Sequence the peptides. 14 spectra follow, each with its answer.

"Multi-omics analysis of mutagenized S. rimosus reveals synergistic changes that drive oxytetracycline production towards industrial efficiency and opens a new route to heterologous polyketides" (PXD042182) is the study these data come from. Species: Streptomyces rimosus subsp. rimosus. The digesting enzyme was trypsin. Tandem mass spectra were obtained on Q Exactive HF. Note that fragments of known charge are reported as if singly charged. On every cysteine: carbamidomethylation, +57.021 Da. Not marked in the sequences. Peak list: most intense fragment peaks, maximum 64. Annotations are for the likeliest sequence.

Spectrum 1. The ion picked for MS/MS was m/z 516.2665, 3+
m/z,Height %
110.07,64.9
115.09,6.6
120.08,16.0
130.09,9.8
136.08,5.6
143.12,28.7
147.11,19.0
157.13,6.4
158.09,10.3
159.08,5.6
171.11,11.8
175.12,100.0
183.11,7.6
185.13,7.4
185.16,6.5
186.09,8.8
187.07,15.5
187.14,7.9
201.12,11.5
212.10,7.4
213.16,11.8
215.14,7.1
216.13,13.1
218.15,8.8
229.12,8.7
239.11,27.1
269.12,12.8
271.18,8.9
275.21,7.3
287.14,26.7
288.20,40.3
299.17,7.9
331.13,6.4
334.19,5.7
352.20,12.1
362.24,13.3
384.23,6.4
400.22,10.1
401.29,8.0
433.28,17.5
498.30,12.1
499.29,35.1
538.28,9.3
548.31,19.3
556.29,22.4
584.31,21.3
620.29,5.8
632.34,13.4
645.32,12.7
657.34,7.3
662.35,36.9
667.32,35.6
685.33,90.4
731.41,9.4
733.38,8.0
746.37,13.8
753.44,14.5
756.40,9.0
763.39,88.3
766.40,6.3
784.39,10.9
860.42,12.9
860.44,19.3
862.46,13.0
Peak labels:
* 110.07 = Imm-H
* 120.08 = Imm-F
* 130.09 = y1-NH3+
* 147.11 = y1+
* 159.08 = int. AS
* 183.11 = int. VT-H2O
* 187.07 = int. GE
* 187.14 = int. TI-CO
* 201.12 = int. VT
* 215.14 = int. TI
* 216.13 = int. SK
* 229.12 = int. EV
* 239.11 = b2+
* 275.21 = y2+
* 331.13 = int. TND
* 334.19 = b3-H2O+
* 352.20 = b3+
* 362.24 = y3+
* 433.28 = y4+
* 538.28 = b5-H2O+
* 548.31 = y5+
* 556.29 = b5+
* 645.32 = y6-NH3+
* 657.34 = a6+
* 662.35 = y6+
* 667.32 = b6-H2O+
* 685.33 = b6+
* 746.37 = y7-NH3+
* 763.39 = y7+
* 862.46 = y8+
Best candidate: HTIFGEVTNDASKK, high
Protein: Peptidyl-prolyl cis-trans isomerase (cypB, A0ABY3Z7H8) | Taxon: Streptomyces rimosus

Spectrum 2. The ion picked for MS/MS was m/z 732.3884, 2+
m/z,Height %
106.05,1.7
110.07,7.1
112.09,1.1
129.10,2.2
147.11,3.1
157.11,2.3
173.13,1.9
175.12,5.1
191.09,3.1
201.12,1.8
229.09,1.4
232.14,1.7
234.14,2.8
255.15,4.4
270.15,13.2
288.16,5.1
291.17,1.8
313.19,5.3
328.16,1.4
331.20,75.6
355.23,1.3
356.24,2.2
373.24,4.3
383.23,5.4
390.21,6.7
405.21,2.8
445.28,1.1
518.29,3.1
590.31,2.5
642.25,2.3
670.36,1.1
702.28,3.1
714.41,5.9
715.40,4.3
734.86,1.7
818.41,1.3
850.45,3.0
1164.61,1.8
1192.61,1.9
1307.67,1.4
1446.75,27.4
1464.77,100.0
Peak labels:
* 112.09 = Imm-R-NH3
* 157.11 = y1-H2O+
* 175.12 = y1+
* 255.15 = y2-NH3+
* 390.21 = b9++
* 590.31 = y13++
* 850.45 = b10+
* 1164.61 = a14+
* 1192.61 = b14+
* 1307.67 = y15+
Best candidate: RGAPPAASAAPSSAPR, fairly high
Protein: Class I SAM-dependent methyltransferase (SRIMR7_25315, A0ABY3Z659) | Taxon: Streptomyces rimosus

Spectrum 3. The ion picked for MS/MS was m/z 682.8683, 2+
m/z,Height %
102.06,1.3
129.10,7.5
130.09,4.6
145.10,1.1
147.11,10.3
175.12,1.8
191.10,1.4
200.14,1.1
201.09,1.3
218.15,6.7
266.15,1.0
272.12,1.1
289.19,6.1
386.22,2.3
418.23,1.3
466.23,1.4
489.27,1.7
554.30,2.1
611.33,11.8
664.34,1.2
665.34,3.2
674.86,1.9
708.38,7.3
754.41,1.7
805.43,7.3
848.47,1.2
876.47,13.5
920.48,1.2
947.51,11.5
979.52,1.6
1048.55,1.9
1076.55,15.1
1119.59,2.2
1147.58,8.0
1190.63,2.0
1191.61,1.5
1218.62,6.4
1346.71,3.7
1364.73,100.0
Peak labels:
* 102.06 = Imm-E
* 129.10 = y1-H2O+
* 130.09 = y1-NH3+
* 147.11 = y1+
* 200.14 = y2-H2O+
* 201.09 = int. AE
* 218.15 = y2+
* 266.15 = int. PPA
* 272.12 = int. AAE
* 289.19 = y3+
* 386.22 = b4+
* 418.23 = y4+
* 466.23 = int. PPAAE
* 489.27 = y5+
* 554.30 = b6+
* 611.33 = b7+
* 708.38 = b8+
* 754.41 = y8+
* 805.43 = b9+
* 848.47 = a10+
* 876.47 = b10+
* 947.51 = b11+
* 979.52 = y11+
* 1076.55 = b12+
* 1119.59 = y13-H2O+
* 1147.58 = b13+
* 1190.63 = y14-H2O+
* 1218.62 = b14+
* 1364.73 = parent+
Best candidate: RASAPAGPPAAEAAK, high
Protein: Ribonuclease E (rne, A0ABY3Z6B9) | Taxon: Streptomyces rimosus

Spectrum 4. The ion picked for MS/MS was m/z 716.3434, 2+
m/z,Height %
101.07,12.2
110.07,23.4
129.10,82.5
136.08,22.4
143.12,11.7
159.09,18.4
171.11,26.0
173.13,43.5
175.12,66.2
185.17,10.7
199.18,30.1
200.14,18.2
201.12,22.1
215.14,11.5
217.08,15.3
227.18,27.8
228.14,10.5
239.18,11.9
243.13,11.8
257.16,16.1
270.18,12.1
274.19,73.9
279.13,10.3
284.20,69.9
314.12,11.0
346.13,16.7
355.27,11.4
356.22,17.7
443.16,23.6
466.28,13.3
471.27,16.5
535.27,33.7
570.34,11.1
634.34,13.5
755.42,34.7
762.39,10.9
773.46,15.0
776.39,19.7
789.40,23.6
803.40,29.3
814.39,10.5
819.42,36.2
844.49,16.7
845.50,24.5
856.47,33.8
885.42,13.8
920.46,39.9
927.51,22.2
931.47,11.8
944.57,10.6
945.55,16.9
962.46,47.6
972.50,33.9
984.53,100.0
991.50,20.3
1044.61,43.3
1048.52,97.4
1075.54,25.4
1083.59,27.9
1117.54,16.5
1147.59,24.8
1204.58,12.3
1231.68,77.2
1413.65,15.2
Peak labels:
* 101.07 = a1+
* 159.09 = Imm-W
* 175.12 = y1+
* 803.40 = y9+
* 931.47 = y10+
* 1117.54 = y11+
Best candidate: QWWQGSATSGPAR, fairly high
Protein: Thiol-disulfide oxidoreductase YkuV (ykuV, A0ABY3Z2H3) | Taxon: Streptomyces rimosus

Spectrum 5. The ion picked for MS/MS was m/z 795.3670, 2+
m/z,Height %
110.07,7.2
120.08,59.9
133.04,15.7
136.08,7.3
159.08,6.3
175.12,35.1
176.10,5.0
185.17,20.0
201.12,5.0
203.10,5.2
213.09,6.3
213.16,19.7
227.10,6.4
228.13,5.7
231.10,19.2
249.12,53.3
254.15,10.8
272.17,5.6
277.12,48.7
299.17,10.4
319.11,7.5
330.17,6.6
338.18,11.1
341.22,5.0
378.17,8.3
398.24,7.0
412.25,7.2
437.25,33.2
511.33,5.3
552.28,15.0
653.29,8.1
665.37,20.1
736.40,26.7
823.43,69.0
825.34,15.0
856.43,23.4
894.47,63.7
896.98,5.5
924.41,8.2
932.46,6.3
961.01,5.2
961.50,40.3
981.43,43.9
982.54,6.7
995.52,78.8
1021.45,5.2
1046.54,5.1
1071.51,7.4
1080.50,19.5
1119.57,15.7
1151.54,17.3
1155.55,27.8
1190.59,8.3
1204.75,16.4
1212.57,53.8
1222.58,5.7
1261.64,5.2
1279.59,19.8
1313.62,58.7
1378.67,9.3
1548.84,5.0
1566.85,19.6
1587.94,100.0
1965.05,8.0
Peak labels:
* 120.08 = Imm-F
* 133.04 = Imm-C(cam)
* 136.08 = Imm-Y
* 159.08 = int. TG
* 175.12 = y1+
* 203.10 = int. ET-CO
* 213.09 = int. ET-H2O
* 231.10 = int. ET
* 249.12 = a2+
* 277.12 = b2+
* 319.11 = int. TGC
* 338.18 = y2+
* 378.17 = b3+
* 437.25 = y3+
* 552.28 = y4+
* 665.37 = y5+
* 736.40 = y6+
* 823.43 = y7+
* 894.47 = y8+
* 995.52 = y9+
* 1155.55 = y10+
* 1212.57 = y11+
* 1313.62 = y12+
Best candidate: FETGCTASALDVYR, high
Protein: Anthranilate synthase component 1 (trpE, A0ABY3Z9J3) | Taxon: Streptomyces rimosus

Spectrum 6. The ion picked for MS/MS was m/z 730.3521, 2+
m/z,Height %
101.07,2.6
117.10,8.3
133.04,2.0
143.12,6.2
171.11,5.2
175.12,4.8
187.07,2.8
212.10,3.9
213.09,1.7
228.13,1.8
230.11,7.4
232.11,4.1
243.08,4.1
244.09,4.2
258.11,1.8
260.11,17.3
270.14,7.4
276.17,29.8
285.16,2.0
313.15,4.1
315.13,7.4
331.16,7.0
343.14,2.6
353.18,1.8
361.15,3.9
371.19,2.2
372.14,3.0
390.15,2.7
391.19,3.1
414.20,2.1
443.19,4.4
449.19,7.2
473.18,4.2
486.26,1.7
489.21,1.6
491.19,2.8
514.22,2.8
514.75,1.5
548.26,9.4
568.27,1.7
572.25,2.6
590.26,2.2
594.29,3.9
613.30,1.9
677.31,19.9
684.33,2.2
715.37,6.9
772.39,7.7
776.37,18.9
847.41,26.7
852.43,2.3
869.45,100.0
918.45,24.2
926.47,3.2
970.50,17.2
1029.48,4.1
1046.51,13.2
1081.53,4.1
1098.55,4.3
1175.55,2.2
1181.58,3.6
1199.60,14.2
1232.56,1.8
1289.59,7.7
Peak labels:
* 101.07 = Imm-Q
* 133.04 = Imm-C(cam)
* 143.12 = a2+
* 171.11 = b2+
* 175.12 = y1+
* 228.13 = b3+
* 244.09 = int. GGE
* 285.16 = b4+
* 315.13 = int. GEQ
* 371.19 = int. AAVE
* 414.20 = b5+
* 449.19 = y3+
* 514.75 = y9-H2O++
* 548.26 = y4+
* 613.30 = b7+
* 677.31 = y5+
* 684.33 = b8+
* 776.37 = y6+
* 847.41 = y7+
* 918.45 = y8+
* 1029.48 = y9-NH3+
* 1046.51 = y9+
* 1175.55 = y10+
* 1232.56 = y11+
* 1289.59 = y12+
Best candidate: VAGGEQAAVEVCNR, high
Protein: Cystathionine gamma-synthase (metB1, A0ABY3YZB0) | Taxon: Streptomyces rimosus

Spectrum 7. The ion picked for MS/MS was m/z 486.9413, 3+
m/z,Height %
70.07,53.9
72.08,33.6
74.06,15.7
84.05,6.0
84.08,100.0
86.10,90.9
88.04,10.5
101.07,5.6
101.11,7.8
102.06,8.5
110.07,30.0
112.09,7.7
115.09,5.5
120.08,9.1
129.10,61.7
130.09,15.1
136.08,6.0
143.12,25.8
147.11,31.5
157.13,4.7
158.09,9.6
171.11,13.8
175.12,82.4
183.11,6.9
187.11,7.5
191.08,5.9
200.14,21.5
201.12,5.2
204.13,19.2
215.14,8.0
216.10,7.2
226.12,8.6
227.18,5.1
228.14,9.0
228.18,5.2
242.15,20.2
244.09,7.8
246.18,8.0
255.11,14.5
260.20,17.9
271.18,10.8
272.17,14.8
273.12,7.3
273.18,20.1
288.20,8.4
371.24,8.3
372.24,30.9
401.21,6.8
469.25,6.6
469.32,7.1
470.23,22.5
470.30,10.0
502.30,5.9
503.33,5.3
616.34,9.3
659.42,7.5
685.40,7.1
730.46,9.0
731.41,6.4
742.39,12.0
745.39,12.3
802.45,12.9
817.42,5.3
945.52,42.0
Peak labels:
* 70.07 = Imm-P
* 74.06 = y1++
* 84.08 = Imm-K-NH3
* 86.10 = Imm-L/I
* 88.04 = Imm-D
* 101.11 = a1+
* 112.09 = Imm-R-NH3
* 129.10 = y1-H2O+
* 130.09 = y1-NH3+
* 136.08 = Imm-Y
* 147.11 = y1+
* 187.11 = y2-NH3+
* 204.13 = y2+
* 226.12 = b2-NH3+
* 255.11 = int. NGT-H2O
* 272.17 = a3+
* 273.12 = int. NGT
* 685.40 = y6+
* 742.39 = int. PYLRPD
* 945.52 = y8+
Best candidate: KNGTIPYLRPDGK, fairly high
Protein: S-adenosylmethionine synthase (metK, A0ABY3ZBU8) | Taxon: Streptomyces rimosus

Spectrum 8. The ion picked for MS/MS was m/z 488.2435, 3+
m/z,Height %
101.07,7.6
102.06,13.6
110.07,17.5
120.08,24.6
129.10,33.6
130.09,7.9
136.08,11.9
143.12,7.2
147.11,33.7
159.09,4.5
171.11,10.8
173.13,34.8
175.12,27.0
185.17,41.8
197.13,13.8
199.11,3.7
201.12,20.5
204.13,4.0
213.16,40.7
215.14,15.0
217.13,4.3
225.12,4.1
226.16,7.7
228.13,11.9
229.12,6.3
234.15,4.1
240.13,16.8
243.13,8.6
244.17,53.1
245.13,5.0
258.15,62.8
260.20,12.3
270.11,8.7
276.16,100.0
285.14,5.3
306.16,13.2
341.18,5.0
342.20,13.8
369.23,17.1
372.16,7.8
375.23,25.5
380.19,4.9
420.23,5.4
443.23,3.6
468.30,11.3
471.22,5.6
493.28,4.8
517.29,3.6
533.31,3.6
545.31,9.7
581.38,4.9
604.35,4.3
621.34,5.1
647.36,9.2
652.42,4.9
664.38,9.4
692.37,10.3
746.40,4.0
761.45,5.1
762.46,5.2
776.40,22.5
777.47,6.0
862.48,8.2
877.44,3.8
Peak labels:
* 102.06 = Imm-E
* 120.08 = Imm-F
* 175.12 = y1+
* 369.23 = y3+
* 468.30 = y4+
* 581.38 = y5+
* 652.42 = y6+
Best candidate: SSSADSFEAIVPPR, fairly high
Protein: Large ribosomal subunit assembly factor BipA (typA, A0ABY3Z130) | Taxon: Streptomyces rimosus

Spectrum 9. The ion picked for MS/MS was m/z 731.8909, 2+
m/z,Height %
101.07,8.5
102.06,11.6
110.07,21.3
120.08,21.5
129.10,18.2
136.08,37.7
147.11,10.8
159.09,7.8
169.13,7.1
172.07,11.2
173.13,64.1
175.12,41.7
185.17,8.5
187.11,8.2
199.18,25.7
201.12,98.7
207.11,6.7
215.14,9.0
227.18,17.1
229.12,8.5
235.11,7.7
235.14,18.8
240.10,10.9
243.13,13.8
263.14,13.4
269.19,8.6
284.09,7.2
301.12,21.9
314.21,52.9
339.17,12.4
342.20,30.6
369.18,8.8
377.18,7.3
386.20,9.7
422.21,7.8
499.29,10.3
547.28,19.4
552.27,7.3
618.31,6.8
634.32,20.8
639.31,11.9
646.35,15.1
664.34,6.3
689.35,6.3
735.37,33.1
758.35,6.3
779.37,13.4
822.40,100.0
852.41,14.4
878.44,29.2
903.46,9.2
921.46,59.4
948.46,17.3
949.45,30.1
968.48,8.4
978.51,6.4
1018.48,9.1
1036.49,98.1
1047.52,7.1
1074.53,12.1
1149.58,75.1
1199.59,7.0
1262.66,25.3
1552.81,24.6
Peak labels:
* 173.13 = a2+
* 175.12 = y1+
* 187.11 = int. VS
* 199.18 = int. II-CO
* 201.12 = b2+
* 227.18 = int. II
* 229.12 = int. LD
* 314.21 = b3+
* 342.20 = int. ILD
* 377.18 = y3+
* 547.28 = y5+
* 634.32 = y6+
* 735.37 = y7+
* 822.40 = y8+
* 903.46 = y9-H2O+
* 921.46 = y9+
* 1018.48 = y10-H2O+
* 1036.49 = y10+
* 1149.58 = y11+
* 1262.66 = y12+
Best candidate: SIILDVSTSGLSDR, high
Protein: Thymidylate kinase (tmk1, A0ABY3Z2K3) | Taxon: Streptomyces rimosus

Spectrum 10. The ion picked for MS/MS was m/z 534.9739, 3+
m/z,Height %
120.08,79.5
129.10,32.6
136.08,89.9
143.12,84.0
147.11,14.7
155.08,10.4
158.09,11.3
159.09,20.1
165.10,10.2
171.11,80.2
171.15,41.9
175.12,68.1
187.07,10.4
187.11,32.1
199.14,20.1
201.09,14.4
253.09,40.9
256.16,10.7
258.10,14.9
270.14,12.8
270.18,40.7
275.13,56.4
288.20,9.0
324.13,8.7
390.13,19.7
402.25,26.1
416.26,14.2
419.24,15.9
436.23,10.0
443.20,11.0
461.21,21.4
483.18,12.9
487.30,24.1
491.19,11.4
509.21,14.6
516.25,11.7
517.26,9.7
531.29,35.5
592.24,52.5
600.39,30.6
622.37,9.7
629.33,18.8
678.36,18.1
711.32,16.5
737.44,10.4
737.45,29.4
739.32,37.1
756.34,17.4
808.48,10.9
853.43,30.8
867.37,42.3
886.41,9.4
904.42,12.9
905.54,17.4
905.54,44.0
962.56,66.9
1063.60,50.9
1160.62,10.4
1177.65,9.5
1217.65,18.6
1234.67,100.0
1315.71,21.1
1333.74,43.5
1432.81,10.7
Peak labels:
* 143.12 = a2+
* 155.08 = int. GP
* 158.09 = y1-NH3+
* 171.11 = b2+
* 171.15 = int. VV-CO
* 175.12 = y1+
* 199.14 = int. VV
* 270.18 = b3+
* 416.26 = y4+
* 419.24 = int. PAHL
* 487.30 = y5+
* 600.39 = y6+
* 737.44 = y7+
* 808.48 = y8+
* 905.54 = y9+
* 962.56 = y10+
* 1063.60 = y11+
* 1160.62 = y12-NH3+
* 1177.65 = y12+
* 1217.65 = y13-NH3+
* 1234.67 = y13+
* 1333.74 = y14+
* 1432.81 = y15+
Best candidate: AVVVGNTGPAHLAAAVR, high
Protein: ADP-heptose--LPS heptosyltransferase 2 (rfaF, A0ABY3YXF3) | Taxon: Streptomyces rimosus

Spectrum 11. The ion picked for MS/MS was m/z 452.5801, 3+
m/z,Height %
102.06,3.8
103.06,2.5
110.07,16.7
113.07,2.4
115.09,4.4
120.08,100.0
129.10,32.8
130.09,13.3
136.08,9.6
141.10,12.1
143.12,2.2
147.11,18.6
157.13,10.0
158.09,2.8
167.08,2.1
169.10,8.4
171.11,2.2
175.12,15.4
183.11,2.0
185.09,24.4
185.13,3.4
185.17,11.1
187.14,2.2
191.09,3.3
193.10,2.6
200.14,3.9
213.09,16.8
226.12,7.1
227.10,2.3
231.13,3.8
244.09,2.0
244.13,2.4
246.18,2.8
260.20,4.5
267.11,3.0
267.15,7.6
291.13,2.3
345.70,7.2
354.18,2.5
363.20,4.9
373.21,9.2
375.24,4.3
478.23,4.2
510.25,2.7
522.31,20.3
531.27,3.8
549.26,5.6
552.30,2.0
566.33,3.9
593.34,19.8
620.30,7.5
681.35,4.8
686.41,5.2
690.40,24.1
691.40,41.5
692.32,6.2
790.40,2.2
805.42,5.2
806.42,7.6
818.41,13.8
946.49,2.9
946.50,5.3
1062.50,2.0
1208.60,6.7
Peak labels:
* 157.13 = a2+
* 158.09 = y1-NH3+
* 175.12 = y1+
* 185.13 = b2+
* 363.20 = y3+
* 478.23 = y4+
* 549.26 = y5+
* 566.33 = b7+
* 620.30 = y6+
* 790.40 = y8+
* 946.49 = y10+
Best candidate: IAGPAGVVAAADSTR, fairly high
Protein: ATP-grasp domain-containing protein (SRIMR7_39975, A0ABY3ZES8) | Taxon: Streptomyces rimosus

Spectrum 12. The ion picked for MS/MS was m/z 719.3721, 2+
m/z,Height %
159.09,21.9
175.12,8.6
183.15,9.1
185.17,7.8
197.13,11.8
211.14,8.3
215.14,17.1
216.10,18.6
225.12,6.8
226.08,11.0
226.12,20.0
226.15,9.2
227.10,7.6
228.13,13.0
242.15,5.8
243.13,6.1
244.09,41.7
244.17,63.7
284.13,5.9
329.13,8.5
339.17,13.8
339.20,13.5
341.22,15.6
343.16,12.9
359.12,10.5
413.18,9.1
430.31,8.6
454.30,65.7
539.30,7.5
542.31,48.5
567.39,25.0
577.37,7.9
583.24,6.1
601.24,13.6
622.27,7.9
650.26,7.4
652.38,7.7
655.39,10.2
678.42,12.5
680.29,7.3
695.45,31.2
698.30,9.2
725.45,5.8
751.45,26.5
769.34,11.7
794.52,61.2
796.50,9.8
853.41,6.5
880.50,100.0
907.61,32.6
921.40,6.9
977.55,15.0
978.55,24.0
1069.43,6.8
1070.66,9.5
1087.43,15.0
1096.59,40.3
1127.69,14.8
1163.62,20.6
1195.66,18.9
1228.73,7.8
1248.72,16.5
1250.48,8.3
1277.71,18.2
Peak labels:
* 216.10 = a2+
* 226.08 = b2-H2O+
* 244.09 = b2+
* 343.16 = b3+
* 430.31 = y4+
* 539.30 = y10-H2O++
* 577.37 = y5+
Best candidate: NEVGDQAFFGLLK, fairly high
Protein: Aminopeptidase N (pepN1, A0ABY3YV62) | Taxon: Streptomyces rimosus

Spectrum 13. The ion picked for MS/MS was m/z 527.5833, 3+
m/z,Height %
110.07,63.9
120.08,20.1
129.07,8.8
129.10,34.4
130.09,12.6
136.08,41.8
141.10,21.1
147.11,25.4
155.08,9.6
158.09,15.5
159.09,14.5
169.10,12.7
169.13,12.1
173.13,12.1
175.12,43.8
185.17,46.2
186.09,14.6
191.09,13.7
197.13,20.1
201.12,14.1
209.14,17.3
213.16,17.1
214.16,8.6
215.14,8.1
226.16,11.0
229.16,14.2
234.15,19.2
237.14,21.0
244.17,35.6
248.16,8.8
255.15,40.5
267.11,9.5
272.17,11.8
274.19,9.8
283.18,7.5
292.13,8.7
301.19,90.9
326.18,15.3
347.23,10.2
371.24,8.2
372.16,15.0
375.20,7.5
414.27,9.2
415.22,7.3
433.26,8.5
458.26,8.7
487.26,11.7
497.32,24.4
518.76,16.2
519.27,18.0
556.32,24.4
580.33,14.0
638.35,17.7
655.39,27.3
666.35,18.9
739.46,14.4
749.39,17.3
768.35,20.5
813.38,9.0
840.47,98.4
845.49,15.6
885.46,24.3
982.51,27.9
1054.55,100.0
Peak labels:
* 110.07 = Imm-H
* 120.08 = Imm-F
* 129.10 = y1-H2O+
* 130.09 = y1-NH3+
* 136.08 = Imm-Y
* 147.11 = y1+
* 158.09 = a2+
* 186.09 = b2+
* 234.15 = y2+
* 347.23 = y3+
* 372.16 = b7++
* 375.20 = y6-H2O++
* 458.26 = y4-NH3+
* 638.35 = y5+
* 749.39 = y6-H2O+
Best candidate: NAFHESGAEYQLSK, fairly high
Protein: Glutamine synthetase 2 (glnA2, A0ABY3Z964) | Taxon: Streptomyces rimosus

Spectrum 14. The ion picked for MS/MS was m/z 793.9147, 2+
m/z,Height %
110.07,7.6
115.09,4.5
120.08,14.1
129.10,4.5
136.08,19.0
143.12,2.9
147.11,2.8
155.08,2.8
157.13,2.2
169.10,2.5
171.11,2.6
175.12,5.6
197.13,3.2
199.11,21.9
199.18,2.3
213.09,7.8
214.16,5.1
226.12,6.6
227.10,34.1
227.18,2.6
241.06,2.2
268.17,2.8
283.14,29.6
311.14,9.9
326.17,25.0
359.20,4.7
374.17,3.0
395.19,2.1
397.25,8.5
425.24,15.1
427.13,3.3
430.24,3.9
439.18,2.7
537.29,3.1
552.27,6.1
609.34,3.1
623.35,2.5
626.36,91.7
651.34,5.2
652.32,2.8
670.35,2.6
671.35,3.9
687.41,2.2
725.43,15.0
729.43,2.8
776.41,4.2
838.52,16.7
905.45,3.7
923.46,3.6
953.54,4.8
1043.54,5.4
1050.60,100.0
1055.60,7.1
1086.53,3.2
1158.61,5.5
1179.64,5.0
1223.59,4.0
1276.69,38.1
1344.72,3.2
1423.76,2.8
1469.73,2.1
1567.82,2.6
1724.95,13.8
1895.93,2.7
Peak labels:
* 120.08 = Imm-F
* 136.08 = Imm-Y
* 143.12 = int. VA-CO
* 169.10 = int. AP
* 171.11 = int. VA
* 175.12 = y1+
* 197.13 = int. VP
* 199.11 = int. PE-CO
* 213.09 = int. PD
* 227.10 = int. PE
* 268.17 = int. PVA
* 283.14 = a2+
* 311.14 = b2+
* 326.17 = int. PDL
* 359.20 = y3+
* 374.17 = int. FPE
* 425.24 = int. PDLV
* 430.24 = y4+
* 439.18 = int. PEPD
* 552.27 = int. PEPDL
* 609.34 = y6-NH3+
* 626.36 = y6+
* 651.34 = int. PEPDLV
* 725.43 = y7+
* 838.52 = y8+
* 953.54 = y9+
* 1050.60 = y10+
* 1179.64 = y11+
* 1276.69 = y12+
* 1423.76 = y13+
Best candidate: YFPEPDLVPVAPSR, high
Protein: Aspartyl/glutamyl-tRNA(Asn/Gln) amidotransferase subunit B (gatB, A0ABY3YYM5) | Taxon: Streptomyces rimosus